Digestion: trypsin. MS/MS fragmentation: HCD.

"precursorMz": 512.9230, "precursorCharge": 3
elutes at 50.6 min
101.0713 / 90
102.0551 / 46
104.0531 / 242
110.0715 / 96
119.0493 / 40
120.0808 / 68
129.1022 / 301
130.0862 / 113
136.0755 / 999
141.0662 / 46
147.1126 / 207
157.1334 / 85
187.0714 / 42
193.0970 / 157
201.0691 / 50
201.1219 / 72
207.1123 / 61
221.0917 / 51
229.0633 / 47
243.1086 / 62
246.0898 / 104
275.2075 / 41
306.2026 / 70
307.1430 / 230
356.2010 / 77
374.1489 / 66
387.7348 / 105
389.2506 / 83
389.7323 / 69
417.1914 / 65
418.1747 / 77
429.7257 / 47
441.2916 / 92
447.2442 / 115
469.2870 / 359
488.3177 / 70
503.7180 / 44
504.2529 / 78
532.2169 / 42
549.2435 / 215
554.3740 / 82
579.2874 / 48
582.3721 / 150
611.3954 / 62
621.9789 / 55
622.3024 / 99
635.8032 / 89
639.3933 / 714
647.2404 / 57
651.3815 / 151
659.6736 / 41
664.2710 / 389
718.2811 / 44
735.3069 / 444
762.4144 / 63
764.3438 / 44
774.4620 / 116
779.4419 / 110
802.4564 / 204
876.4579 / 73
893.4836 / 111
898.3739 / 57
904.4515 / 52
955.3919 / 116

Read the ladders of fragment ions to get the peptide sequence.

The precursor sits at m/z 512.9230 with charge 3+, so the neutral mass is 1535.747 Da.

y series, reading in from the C-terminus, initial value water plus a proton (19.018):
y1 147.1126: +128.0948 = K
y2 307.1430: +160.0304 = C(+57.02)
y4 549.2435: +242.1005 = a gap consistent with N + Q
y5 664.2710: +115.0275 = D
y6 735.3069: +71.0359 = A
y7 898.3739: +163.0670 = Y
y8 955.3919: +57.0180 = G
Last y -> MH+ (whole peptide): 581.36 = a gap that this step does not resolve

b ions read from the N-terminal end; the starting point is a proton (1.007):
b 356.2010: +355.1937 = a gap that this step does not resolve
b 469.2870: +113.0860 = L/I
b 582.3721: +113.0851 = L/I
b 639.3933: +57.0212 = G
b 802.4564: +163.0631 = Y

Together the steps give [355.1937]LLGYAD[242.1005]C[Carbamidomethyl]K, with each open stretch written as its mass. L = Leu or Ile.

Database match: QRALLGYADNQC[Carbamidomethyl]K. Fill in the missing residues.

Gap 355.1937 -> QRA (355.197)
Gap 242.1005 -> NQ (242.102)
Total: 1535.751 Da calculated, 1535.747 Da from the precursor.

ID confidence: confident, 99%
Labelled peaks:
| m/z | ion |
|---|---|
| 101.0713 | a1 |
| 129.1022 | y1-H2O |
| 130.0862 | y1-NH3 |
| 136.0755 | imm(Y) |
| 147.1126 | y1 |
| 187.0714 | internal AD |
| 193.0970 | internal GY-CO |
| 221.0917 | internal GY |
| 243.1086 | internal NQ |
| 307.1430 | y2 |
| 356.2010 | b3 |
| 417.1914 | y3-H2O |
| 418.1747 | y3-NH3 |
| 441.2916 | a4 |
| 469.2870 | b4 |
| 532.2169 | y4-NH3 |
| 549.2435 | y4 |
| 554.3740 | a5 |
| 582.3721 | b5 |
| 611.3954 | a6 |
| 639.3933 | b6 |
| 647.2404 | y5-NH3 |
| 664.2710 | y5 |
| 718.2811 | y6-NH3 |
| 735.3069 | y6 |
| 774.4620 | a7 |
| 802.4564 | b7 |
| 898.3739 | y7 |
| 955.3919 | y8 |